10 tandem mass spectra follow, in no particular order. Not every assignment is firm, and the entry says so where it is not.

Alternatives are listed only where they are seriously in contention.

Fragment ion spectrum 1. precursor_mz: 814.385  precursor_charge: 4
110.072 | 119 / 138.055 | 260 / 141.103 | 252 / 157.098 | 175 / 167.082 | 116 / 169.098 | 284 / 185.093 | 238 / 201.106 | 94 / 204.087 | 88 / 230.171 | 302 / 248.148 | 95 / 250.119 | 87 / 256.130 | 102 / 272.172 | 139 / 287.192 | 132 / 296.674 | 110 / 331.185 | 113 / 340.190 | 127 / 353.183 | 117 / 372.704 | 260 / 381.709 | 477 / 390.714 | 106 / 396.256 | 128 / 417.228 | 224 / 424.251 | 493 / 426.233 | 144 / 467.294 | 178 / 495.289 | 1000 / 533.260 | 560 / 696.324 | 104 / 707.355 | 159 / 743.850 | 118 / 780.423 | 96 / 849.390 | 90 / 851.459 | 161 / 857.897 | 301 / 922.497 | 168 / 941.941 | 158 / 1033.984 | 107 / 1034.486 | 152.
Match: no confident match

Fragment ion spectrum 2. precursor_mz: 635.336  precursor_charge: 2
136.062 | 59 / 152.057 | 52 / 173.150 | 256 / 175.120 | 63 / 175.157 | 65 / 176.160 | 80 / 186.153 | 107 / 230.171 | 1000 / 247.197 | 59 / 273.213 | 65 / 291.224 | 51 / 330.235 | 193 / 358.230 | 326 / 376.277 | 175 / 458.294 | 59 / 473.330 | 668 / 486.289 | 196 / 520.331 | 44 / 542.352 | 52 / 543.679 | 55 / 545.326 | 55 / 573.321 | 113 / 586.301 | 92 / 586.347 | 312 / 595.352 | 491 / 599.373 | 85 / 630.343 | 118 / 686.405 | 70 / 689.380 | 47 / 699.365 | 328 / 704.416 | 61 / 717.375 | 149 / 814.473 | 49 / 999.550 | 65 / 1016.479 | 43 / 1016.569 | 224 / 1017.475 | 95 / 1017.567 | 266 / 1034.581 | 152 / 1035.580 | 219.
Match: (+229.16)-QQSGS(+79.97)PK(+229.16)
Est. probability: 99%
Peak labels: 230.171 -> whole tag; 330.235 -> a1; 358.230 -> b1; 376.277 -> y1; 458.294 -> a2; 473.330 -> y2; 486.289 -> b2; 542.352 -> y3-H3PO4; 545.326 -> a3; 573.321 -> b3; 586.347 -> prec-H3PO4^2; 599.373 -> y4-H3PO4; 630.343 -> b4; 686.405 -> y5-H3PO4; 699.365 -> b5-H3PO4

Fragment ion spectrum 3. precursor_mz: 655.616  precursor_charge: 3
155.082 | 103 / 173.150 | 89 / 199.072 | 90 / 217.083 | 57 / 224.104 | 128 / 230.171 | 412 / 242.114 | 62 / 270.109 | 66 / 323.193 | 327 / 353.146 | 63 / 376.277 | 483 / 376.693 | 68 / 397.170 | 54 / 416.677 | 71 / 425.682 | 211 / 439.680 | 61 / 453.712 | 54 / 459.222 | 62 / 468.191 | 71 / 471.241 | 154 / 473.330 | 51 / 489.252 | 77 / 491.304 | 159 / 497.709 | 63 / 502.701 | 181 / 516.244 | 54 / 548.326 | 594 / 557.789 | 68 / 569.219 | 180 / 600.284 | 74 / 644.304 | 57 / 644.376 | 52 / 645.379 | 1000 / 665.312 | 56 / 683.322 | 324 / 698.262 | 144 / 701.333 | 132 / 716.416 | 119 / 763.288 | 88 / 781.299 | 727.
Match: (+229.16)-S(+79.97)GDET(+79.97)PGSEAPGDK(+229.16)
Est. probability: 90%
Alternatives: (+229.16)-S(+79.97)GDETPGS(+79.97)EAPGDK(+229.16) 5%
Peak labels for the first candidate: 155.082 -> internal PG; 199.072 -> internal SE-H2O; 217.083 -> internal SE; 224.104 -> internal PGS-H2O; 230.171 -> whole tag; 242.114 -> internal PGS; 270.109 -> internal PGD; 323.193 -> y4^2; 376.277 -> y1; 397.170 -> b1; 471.241 -> b3-H3PO4; 491.304 -> y2; 548.326 -> y3; 569.219 -> b3; 600.284 -> b4-H3PO4; 645.379 -> y4; 698.262 -> b4; 716.416 -> y5; 781.299 -> b5-H3PO4

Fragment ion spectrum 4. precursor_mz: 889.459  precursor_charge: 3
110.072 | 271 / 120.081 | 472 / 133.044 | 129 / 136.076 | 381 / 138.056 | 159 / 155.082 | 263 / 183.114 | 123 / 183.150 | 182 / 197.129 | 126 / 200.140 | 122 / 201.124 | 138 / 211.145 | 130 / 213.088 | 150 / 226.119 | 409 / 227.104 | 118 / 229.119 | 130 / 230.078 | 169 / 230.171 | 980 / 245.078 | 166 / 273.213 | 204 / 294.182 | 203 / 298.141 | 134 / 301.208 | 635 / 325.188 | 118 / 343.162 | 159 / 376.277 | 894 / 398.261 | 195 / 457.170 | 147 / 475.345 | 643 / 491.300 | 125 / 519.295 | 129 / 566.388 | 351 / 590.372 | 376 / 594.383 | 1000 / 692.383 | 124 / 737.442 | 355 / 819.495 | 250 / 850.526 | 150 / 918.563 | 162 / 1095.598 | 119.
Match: not identified

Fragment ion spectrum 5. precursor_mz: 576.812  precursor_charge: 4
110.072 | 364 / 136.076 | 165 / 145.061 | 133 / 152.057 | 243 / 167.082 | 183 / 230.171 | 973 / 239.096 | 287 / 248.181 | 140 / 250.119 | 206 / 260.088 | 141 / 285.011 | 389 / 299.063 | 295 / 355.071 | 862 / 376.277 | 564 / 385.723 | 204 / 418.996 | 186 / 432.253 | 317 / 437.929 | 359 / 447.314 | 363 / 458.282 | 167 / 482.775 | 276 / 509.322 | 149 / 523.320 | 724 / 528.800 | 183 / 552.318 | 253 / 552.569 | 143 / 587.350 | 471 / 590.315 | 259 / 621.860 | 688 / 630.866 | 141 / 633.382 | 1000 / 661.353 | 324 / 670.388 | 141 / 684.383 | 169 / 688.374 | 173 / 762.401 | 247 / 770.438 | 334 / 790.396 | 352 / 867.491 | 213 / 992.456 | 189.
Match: (+229.16)-VETEK(+229.16)QS(+79.97)PPHGEAK(+229.16)
Est. probability: 99%
Peak labels: 110.072 -> immonium H; 230.171 -> whole tag; 376.277 -> y1; 385.723 -> y5^2; 447.314 -> y2; 458.282 -> b2; 482.775 -> y7^2; 523.320 -> b5^2; 552.318 -> prec-H3PO4^4; 552.569 -> prec-H3PO4^4 13C; 587.350 -> b6^2; 621.860 -> b7-H3PO4^2; 633.382 -> y4; 670.388 -> b8-H3PO4^2; 688.374 -> b4; 770.438 -> y5; 867.491 -> y6

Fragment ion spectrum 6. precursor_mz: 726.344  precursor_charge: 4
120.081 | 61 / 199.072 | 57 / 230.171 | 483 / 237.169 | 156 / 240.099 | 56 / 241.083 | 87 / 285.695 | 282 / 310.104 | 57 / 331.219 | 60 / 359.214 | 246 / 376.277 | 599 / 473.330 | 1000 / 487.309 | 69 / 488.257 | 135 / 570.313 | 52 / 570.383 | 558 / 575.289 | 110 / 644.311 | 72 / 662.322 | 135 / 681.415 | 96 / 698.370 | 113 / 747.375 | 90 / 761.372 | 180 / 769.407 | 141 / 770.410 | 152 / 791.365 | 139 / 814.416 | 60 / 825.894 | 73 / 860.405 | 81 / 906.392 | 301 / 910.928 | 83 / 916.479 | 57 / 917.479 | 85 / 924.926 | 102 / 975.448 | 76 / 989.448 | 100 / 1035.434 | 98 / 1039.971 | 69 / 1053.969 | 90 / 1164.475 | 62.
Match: (+229.16)-EESSEDEEK(+229.16)ES(+79.97)EEEQPPK(+229.16)
Est. probability: 90%
Peak labels: 230.171 -> whole tag; 237.169 -> y2^2; 285.695 -> y3^2; 331.219 -> a1; 359.214 -> b1; 376.277 -> y1; 473.330 -> y2; 487.309 -> internal EK(+229.16); 488.257 -> b2; 570.383 -> y3; 575.289 -> b3; 644.311 -> b4-H2O; 662.322 -> b4; 681.415 -> y4-NH3; 761.372 -> b9^2; 791.365 -> b5; 825.894 -> b10^2; 860.405 -> b11-H3PO4^2; 906.392 -> b6; 924.926 -> b12-H3PO4^2; 989.448 -> b13-H3PO4^2; 1035.434 -> b7; 1053.969 -> b14-H3PO4^2; 1164.475 -> b8

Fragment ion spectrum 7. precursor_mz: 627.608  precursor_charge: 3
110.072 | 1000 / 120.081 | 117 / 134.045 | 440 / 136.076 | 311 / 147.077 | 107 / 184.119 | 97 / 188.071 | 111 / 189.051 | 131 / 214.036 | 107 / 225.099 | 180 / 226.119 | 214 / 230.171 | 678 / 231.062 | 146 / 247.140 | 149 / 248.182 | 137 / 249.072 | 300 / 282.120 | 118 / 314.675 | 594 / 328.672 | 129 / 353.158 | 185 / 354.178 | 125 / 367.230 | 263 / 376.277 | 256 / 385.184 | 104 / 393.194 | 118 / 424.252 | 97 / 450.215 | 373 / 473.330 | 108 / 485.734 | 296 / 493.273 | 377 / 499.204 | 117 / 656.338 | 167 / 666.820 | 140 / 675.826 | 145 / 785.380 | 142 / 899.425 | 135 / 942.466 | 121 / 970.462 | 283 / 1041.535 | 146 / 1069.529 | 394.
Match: (+229.16)-HGS(+79.97)YENAVHSGALDD
Est. probability: 99%
Peak labels: 110.072 -> immonium H; 134.045 -> y1; 136.076 -> immonium Y; 184.119 -> b1^2; 225.099 -> internal HS; 230.171 -> whole tag; 231.062 -> y2-H2O; 247.140 -> b3-H3PO4^2; 249.072 -> y2; 282.120 -> internal HSG; 328.672 -> b4-H3PO4^2; 353.158 -> internal HSGA; 367.230 -> b1; 393.194 -> b5-H3PO4^2; 424.252 -> b2; 450.215 -> b6-H3PO4^2; 485.734 -> b7-H3PO4^2; 493.273 -> b3-H3PO4; 499.204 -> b6^2; 656.338 -> b4-H3PO4; 675.826 -> b11-H3PO4^2; 785.380 -> b5-H3PO4; 899.425 -> b6-H3PO4; 970.462 -> b7-H3PO4; 1069.529 -> b8-H3PO4

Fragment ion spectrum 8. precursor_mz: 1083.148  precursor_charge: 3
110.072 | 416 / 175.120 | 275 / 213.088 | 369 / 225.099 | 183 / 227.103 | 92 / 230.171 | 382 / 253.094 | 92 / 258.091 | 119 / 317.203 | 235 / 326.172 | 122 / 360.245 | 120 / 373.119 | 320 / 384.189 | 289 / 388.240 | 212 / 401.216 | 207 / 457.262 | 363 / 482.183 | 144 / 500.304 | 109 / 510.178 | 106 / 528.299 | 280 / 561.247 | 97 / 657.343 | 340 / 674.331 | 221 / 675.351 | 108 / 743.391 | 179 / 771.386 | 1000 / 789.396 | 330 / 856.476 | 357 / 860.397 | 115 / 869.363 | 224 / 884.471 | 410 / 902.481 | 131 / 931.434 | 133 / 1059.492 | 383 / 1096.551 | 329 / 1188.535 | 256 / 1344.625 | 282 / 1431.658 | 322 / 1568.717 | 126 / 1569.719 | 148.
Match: (+229.16)-SAS(+79.97)AENIPDLPC(+57.02)DHSGVEGAAGELC(+57.02)PER
Est. probability: 99%
Peak labels: 110.072 -> immonium H; 175.120 -> y1; 213.088 -> internal PD; 225.099 -> internal HS; 227.103 -> internal PE; 230.171 -> whole tag; 253.094 -> internal DH; 258.091 -> internal PC(+57.02); 317.203 -> b1; 326.172 -> internal IPD; 360.245 -> a2; 373.119 -> internal PC(+57.02)D; 384.189 -> y3-NH3; 388.240 -> b2; 401.216 -> y3; 457.262 -> b3-H3PO4; 510.178 -> internal PC(+57.02)DH; 528.299 -> b4-H3PO4; 561.247 -> y4; 657.343 -> b5-H3PO4; 674.331 -> y5; 771.386 -> b6-H3PO4; 860.397 -> y7; 869.363 -> b6; 884.471 -> b7-H3PO4; 931.434 -> y8; 1059.492 -> y10; 1096.551 -> b9-H3PO4; 1188.535 -> y11; 1344.625 -> y13; 1431.658 -> y14; 1568.717 -> y15; 1569.719 -> y15 13C

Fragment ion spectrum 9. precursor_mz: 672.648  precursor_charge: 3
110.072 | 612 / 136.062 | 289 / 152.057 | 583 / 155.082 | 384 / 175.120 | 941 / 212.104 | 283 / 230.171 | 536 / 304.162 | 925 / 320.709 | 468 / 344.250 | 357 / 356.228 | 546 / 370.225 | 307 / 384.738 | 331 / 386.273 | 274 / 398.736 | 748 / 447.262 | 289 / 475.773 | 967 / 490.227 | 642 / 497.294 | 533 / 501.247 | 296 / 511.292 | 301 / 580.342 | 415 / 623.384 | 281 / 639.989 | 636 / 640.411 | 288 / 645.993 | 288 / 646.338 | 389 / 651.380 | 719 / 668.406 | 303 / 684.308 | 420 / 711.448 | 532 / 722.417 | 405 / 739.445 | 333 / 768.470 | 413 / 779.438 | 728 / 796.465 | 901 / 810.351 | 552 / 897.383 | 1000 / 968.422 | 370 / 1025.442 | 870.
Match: (+229.16)-RGPGAAGPGASGS(+79.97)GHGEER
Est. probability: 98%
Peak labels: 110.072 -> immonium H; 155.082 -> internal GP; 175.120 -> y1; 212.104 -> internal GPG; 230.171 -> whole tag; 304.162 -> y2; 370.225 -> b6^2; 386.273 -> b1; 398.736 -> b7^2; 447.262 -> b8^2; 475.773 -> b9^2; 490.227 -> y4; 511.292 -> b10^2; 580.342 -> b4-NH3; 639.989 -> prec-H3PO4^3; 640.411 -> a5; 646.338 -> b14-H3PO4^2; 651.380 -> b5-NH3; 668.406 -> b5; 684.308 -> y6; 711.448 -> a6; 722.417 -> b6-NH3; 739.445 -> b6; 768.470 -> a7; 779.438 -> b7-NH3; 796.465 -> b7; 810.351 -> y8-H3PO4; 897.383 -> y9-H3PO4; 968.422 -> y10-H3PO4; 1025.442 -> y11-H3PO4

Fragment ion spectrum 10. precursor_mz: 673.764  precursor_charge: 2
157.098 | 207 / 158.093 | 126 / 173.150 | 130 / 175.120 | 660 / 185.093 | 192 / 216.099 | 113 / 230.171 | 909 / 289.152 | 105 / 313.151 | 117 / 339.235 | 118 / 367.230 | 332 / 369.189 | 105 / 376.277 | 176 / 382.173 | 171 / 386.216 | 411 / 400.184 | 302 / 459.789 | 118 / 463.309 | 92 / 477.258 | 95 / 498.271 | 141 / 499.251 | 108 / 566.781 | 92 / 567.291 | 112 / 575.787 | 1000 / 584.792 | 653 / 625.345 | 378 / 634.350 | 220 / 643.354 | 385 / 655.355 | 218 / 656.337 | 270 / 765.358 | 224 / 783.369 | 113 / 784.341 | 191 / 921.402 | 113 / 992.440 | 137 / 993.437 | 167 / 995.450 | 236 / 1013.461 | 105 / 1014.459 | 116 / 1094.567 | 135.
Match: (+229.16)-HMS(+79.97)ES(+79.97)PNR
Est. probability: 99%
Peak labels: 158.093 -> y1-NH3; 175.120 -> y1; 230.171 -> whole tag; 339.235 -> a1; 367.230 -> b1; 369.189 -> y3-NH3; 386.216 -> y3; 498.271 -> b2; 567.291 -> b3-H3PO4

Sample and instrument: The material is from Mus musculus.